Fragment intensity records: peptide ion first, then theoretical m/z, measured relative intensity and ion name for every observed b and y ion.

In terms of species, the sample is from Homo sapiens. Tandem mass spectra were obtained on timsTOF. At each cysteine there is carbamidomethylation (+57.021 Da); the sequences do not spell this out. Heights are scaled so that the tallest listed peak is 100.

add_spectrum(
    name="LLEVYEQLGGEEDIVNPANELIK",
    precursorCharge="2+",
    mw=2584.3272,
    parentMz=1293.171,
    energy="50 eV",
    mzs=np.array([227.175,260.197,373.281,455.286,502.324,616.366,618.350,687.404,747.392,784.456,875.451,898.499,988.535,997.568,1045.556,1102.578,1110.652,1225.679,1231.620,1354.721,1360.663,1475.690,1483.764,1540.785,1588.774,1597.807]),
    intensities=np.array([16,35,22,11,28,26,24,22,16,68,36,100,32,46,23,14,14,14,41,10,26,17,15,19,8,14]),
    ion=["b2","y2","y3","b4","y4","y5","b5","y6","b6","y7","b7","y8","b8","y9","b9","b10","y10","y11","b11","y12","b12","b13","y13","y14","b14","y15"]
)

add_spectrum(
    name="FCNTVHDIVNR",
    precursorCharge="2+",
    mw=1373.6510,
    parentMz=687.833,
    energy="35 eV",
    mzs=np.array([289.162,308.106,388.230,422.149,501.314,523.197,616.341,622.265,753.400,759.324,852.469,874.351,953.516,987.435,1067.559,1086.504,1200.547]),
    intensities=np.array([41,58,35,49,32,52,83,15,100,23,60,32,24,25,35,21,47]),
    ion=["y2","b2","y3","b3","y4","b4","y5","b5","y6","b6","y7","b7","y8","b8","y9","b9","b10"]
)

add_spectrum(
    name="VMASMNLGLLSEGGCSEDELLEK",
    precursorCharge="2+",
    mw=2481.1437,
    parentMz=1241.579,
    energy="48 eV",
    mzs=np.array([389.239,502.324,520.226,631.366,634.269,746.393,747.353,804.374,917.458,1030.542,1122.498,1236.541,1246.617,1452.616,1565.700]),
    intensities=np.array([50,83,100,49,30,50,66,57,46,38,22,52,26,39,38]),
    ion=["y3","y4","b5","y5","b6","y6","b7","b8","b9","b10","y9","y11","b12","y13","y14"]
)

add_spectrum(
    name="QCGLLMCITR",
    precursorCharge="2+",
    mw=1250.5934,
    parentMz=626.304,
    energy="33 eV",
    mzs=np.array([276.167,289.096,346.118,389.251,459.202,549.281,572.286,680.322,703.327,793.406,863.357,906.490,963.511,1123.542]),
    intensities=np.array([20,15,11,36,12,49,10,100,7,41,19,16,30,12]),
    ion=["y2","b2","b3","y3","b4","y4","b5","y5","b6","y6","b7","y7","y8","y9"]
)

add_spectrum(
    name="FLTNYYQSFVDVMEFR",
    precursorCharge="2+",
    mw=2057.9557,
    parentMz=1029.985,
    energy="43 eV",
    mzs=np.array([261.160,322.187,362.207,451.230,476.250,582.270,639.314,681.339,796.366,802.377,895.434,930.436,1017.468,1042.503,1129.535,1164.536,1257.593,1263.604,1378.631,1420.657]),
    intensities=np.array([64,100,34,33,38,37,56,58,88,62,38,49,30,43,56,37,32,23,43,33]),
    ion=["b2","y2","b3","y3","b4","y4","b5","y5","y6","b6","y7","b7","b8","y8","y9","b9","y10","b10","b11","y11"]
)

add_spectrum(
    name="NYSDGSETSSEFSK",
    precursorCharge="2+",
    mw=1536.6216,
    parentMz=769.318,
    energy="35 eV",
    mzs=np.array([234.145,278.114,365.146,381.213,480.173,510.256,537.194,597.288,624.226,684.320,753.269,785.368,854.316,914.410,1001.442,1028.380,1058.464,1157.423,1173.491,1260.523]),
    intensities=np.array([62,69,56,68,29,100,37,69,55,39,57,33,39,48,41,29,28,49,46,68]),
    ion=["y2","b2","b3","y3","b4","y4","b5","y5","b6","y6","b7","y7","b8","y8","y9","b10","y10","b11","y11","y12"]
)

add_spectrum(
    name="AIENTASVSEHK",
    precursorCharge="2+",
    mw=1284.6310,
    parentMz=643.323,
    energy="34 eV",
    mzs=np.array([314.171,413.214,500.246,529.262,599.315,686.347,687.331,757.384,858.432,972.474,1101.517]),
    intensities=np.array([34,39,77,100,64,17,51,70,80,33,23]),
    ion=["b3","y3","y4","b5","y5","y6","b7","y7","y8","y9","y10"]
)

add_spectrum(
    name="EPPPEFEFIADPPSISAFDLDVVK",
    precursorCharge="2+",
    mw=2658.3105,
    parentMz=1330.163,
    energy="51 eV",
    mzs=np.array([460.277,826.362,973.430,1086.514,1193.641,1272.578,1387.747,1502.774]),
    intensities=np.array([64,73,61,65,39,78,100,42]),
    ion=["y4","b7","b8","b9","y11","b11","y13","y14"]
)

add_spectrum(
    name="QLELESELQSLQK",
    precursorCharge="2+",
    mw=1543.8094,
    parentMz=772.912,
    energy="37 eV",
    mzs=np.array([242.150,275.171,371.193,388.255,475.287,484.277,603.346,613.319,700.351,716.430,829.394,845.473,932.505,1061.547,1157.568,1174.631,1303.674,1398.711,1416.758]),
    intensities=np.array([56,54,62,34,76,81,58,89,48,49,29,34,100,29,44,42,57,41,37]),
    ion=["b2","y2","b3","y3","y4","b4","y5","b5","b6","y6","b7","y7","y8","y9","b10","y10","y11","b12","y12"]
)

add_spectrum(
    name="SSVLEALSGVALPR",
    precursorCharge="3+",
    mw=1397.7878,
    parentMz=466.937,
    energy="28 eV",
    mzs=np.array([272.172,385.256,456.293,516.266,555.361,563.335,612.383,699.415,883.536]),
    intensities=np.array([34,69,43,68,70,100,76,96,29]),
    ion=["y2","y3","y4","b5","y5","y11^2+","y6","y7","y9"]
)

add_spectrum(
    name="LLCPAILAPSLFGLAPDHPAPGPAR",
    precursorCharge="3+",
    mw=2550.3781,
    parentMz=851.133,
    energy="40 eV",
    mzs=np.array([343.209,387.206,400.230,484.259,497.283,507.759,555.296,568.320,599.820,628.331,665.373,668.380,758.407,781.464,801.923,802.432,850.449,852.501,885.968,917.459,942.510,944.013,999.052,1014.512,1034.571,1083.097,1085.549,1163.112,1198.633,1219.654,1255.654,1402.723]),
    intensities=np.array([54,54,53,35,65,75,56,32,37,73,39,66,27,34,34,44,77,25,58,46,96,49,37,70,79,63,100,48,27,25,18,43]),
    ion=["y3","b3","y4","b4","y5","y10^2+","b5","y6","y12^2+","y13^2+","y7","b6","y15^2+","b7","y16^2+","y8","y17^2+","b8","y18^2+","y9","y19^2+","b18^2+","y20^2+","y10","y21^2+","y22^2+","y11","y23^2+","y12","y24^2+","y13","y14"]
)